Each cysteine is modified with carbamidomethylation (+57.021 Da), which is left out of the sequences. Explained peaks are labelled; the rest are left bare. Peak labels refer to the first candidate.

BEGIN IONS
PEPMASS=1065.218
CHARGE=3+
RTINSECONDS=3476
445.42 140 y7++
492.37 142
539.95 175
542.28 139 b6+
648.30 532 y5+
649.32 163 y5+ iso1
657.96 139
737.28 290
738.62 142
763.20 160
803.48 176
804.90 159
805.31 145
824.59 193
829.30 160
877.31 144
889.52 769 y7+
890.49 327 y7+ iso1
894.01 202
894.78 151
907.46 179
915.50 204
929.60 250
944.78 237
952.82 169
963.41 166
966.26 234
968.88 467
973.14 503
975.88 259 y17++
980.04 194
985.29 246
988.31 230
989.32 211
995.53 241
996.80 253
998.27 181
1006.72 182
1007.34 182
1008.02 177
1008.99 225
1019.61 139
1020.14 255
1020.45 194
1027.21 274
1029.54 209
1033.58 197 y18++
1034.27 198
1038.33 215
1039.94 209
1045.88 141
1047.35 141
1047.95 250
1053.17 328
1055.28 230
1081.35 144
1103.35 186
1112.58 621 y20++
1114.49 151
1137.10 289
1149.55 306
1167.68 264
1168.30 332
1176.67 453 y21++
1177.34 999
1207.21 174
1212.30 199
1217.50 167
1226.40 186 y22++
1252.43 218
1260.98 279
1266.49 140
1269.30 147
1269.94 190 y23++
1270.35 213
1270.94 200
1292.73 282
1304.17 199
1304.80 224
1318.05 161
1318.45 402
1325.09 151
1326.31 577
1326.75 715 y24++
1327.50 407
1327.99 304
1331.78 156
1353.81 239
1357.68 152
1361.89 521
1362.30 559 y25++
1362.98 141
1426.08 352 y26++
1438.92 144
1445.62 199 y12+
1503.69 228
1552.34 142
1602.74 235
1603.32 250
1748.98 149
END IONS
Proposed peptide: LGATQANSVQSADAISAYQQ[Deamidated]ALDLKPNYVR (40%); LGATQANSVQSADAISAYQQALDLKPN[Deamidated]YVR (25%); LGATQANSVQSADAISAYQ[Deamidated]QALDLKPNYVR (15%); another sequence or form (20%)
These differ only in where the modification sits.
Measured neutral mass: 3192.632 Da

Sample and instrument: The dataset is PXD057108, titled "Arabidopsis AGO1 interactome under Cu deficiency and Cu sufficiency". organism=Arabidopsis thaliana. The study searches for proteins interacting with ARGONAUTE 1 (AGO1) in Arabidopsis seedlings grown under copper deficiency or copper sufficiency. Twin-Strep-tagged AGO1 complexes from independent transgenic lines were affinity purified and identified by tandem MS, with a TST-GFP line as a control for nonspecific binding. Sample conditions: strain: Col-0; material: seedlings; time: 12 days growth; extract: Strep-Tactin affinity purification of TST-AGO1 complexes. Enzyme: trypsin. Note that the data were acquired on Orbitrap Fusion with CID fragmentation. Fragment m/z values are accurate only to about 0.5.